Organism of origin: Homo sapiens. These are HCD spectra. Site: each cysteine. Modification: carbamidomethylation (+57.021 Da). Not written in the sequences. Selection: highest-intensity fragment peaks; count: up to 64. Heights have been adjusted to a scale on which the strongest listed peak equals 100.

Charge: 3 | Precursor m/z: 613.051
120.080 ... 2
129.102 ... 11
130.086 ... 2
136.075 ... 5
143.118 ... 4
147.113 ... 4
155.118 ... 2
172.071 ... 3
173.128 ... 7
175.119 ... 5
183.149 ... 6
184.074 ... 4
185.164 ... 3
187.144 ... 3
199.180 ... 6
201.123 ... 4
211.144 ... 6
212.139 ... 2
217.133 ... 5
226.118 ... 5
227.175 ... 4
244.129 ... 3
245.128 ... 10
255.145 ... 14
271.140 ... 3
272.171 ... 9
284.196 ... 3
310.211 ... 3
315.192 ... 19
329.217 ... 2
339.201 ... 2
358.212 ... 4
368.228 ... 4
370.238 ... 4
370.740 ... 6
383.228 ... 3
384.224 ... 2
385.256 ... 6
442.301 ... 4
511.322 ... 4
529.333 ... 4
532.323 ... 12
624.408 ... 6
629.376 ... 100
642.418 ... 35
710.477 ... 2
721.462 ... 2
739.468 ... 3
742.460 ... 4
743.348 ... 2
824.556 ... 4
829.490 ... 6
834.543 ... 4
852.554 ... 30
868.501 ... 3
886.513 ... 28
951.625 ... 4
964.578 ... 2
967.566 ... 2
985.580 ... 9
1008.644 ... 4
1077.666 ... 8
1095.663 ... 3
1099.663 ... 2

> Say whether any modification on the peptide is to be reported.
None.

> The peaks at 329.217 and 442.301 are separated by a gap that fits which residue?
The two peaks differ by 113.084; this matches leucine or isoleucine (L/I), residue mass 113.084.

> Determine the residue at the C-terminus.
It is arginine (R).

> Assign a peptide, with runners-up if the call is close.
KSLLSLPLVGSLPFLPR
Chance of being right: 0.99

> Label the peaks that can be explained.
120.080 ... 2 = immonium F
129.102 ... 11 = n/a
130.086 ... 2 = n/a
136.075 ... 5 = n/a
143.118 ... 4 = n/a
147.113 ... 4 = n/a
155.118 ... 2 = n/a
172.071 ... 3 = n/a
173.128 ... 7 = internal SL-CO
175.119 ... 5 = y1+
183.149 ... 6 = internal LP-CO
184.074 ... 4 = n/a
185.164 ... 3 = n/a
187.144 ... 3 = n/a
199.180 ... 6 = internal LL-CO
201.123 ... 4 = internal SL
211.144 ... 6 = internal LP
212.139 ... 2 = n/a
217.133 ... 5 = internal PF-CO
226.118 ... 5 = internal VGS-H2O
227.175 ... 4 = internal LL
244.129 ... 3 = internal VGS
245.128 ... 10 = internal PF
255.145 ... 14 = y2-NH3+
271.140 ... 3 = n/a
272.171 ... 9 = y2+
284.196 ... 3 = n/a
310.211 ... 3 = internal PLV
315.192 ... 19 = y5++
329.217 ... 2 = b3+
339.201 ... 2 = n/a
358.212 ... 4 = internal LPF
368.228 ... 4 = y3-NH3+
370.238 ... 4 = b7++
370.740 ... 6 = n/a
383.228 ... 3 = n/a
384.224 ... 2 = n/a
385.256 ... 6 = y3+
442.301 ... 4 = b4+
511.322 ... 4 = b5-H2O+
529.333 ... 4 = b5+
532.323 ... 12 = y4+
624.408 ... 6 = b6-H2O+
629.376 ... 100 = y5+
642.418 ... 35 = b6+
710.477 ... 2 = n/a
721.462 ... 2 = b7-H2O+
739.468 ... 3 = b7+
742.460 ... 4 = y6+
743.348 ... 2 = n/a
824.556 ... 4 = a8+
829.490 ... 6 = y7+
834.543 ... 4 = b8-H2O+
852.554 ... 30 = b8+
868.501 ... 3 = y8-H2O+
886.513 ... 28 = y8+
951.625 ... 4 = b9+
964.578 ... 2 = n/a
967.566 ... 2 = y9-H2O+
985.580 ... 9 = y9+
1008.644 ... 4 = b10+
1077.666 ... 8 = b11-H2O+
1095.663 ... 3 = n/a
1099.663 ... 2 = n/a

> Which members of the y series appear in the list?
y1, y2, y3, y4, y5, y6, y7, y8 and y9.

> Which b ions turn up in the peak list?
b3, b4, b5, b6, b7, b8, b9 and b10.

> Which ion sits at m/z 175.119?
m/z 175.119, ion y1+, the last residue (R), charge 1+.